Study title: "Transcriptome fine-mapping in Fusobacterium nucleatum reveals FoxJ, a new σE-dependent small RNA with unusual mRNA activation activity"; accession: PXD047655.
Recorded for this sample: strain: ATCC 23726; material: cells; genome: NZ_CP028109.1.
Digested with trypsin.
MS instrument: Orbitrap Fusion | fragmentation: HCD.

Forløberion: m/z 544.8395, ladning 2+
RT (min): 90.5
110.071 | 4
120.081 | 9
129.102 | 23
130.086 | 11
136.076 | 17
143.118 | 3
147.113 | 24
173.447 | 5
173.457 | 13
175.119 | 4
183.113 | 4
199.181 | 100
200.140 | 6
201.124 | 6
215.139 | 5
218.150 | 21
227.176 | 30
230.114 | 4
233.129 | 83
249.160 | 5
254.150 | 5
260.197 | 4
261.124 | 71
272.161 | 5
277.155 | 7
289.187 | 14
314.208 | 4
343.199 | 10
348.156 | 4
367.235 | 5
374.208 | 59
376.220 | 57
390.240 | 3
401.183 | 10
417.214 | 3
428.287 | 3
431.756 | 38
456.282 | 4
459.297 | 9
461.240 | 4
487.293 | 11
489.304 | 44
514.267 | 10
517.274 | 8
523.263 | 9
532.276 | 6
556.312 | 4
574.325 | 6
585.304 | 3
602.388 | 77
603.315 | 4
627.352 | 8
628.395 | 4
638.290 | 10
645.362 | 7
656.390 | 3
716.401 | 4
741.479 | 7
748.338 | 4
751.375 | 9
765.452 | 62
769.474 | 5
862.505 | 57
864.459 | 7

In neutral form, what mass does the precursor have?
1087.664 Da. Working: subtract the proton mass 1.00728 from the m/z, then multiply by 2.

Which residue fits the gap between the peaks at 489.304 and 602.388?
Observed 113.084, residue mass 113.084, matched to leucine or isoleucine (L/I).

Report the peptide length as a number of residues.
Residue count: 10.

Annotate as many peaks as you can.
* 147.113 = y1 +K
* 218.150 = y2 +A
* 289.187 = y3 +A
* 376.220 = y4 +S
* 489.304 = y5 +I
* 602.388 = y6 +L
* 765.452 = y7 +Y
* 862.505 = y8 +P
* 431.756 = y8²⁺
* 227.176 = b2 +IL
* 487.293 = b4 +PY
* 129.102 = y1-H2O
* 130.086 = y1-NH3
* 200.140 = y2-H2O
* 201.124 = y2-NH3
* 272.161 = y3-NH3
* 199.181 = a2
* 459.297 = a4
* 230.114 = internal SAA
* 233.129 = internal PY-CO
* 249.160 = internal YL-CO
* 261.124 = internal PY
* 277.155 = internal YL
* 314.208 = internal LIS
* 343.199 = internal ISAA
* 374.208 = internal LPY
* 390.240 = internal YLI
* 574.325 = internal PYLIS
* 645.362 = internal PYLISA
* 136.076 = imm(Y)

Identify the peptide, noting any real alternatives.
- ILPYLISAAK | confident

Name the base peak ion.
m/z 199.181 = a2; the first 2 residues (IL), charge 1+, minus CO.

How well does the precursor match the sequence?
The calculated value is m/z 544.8393, and the resulting error is +0.3 ppm.

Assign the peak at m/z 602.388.
m/z 602.388 is labelled y6, which refers to the last 6 residues (LISAAK), charge 1+.

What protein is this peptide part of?
ATPase AAA-type core domain-containing protein (HMPREF0397_0949, D5RCL4), residues 324 to 333.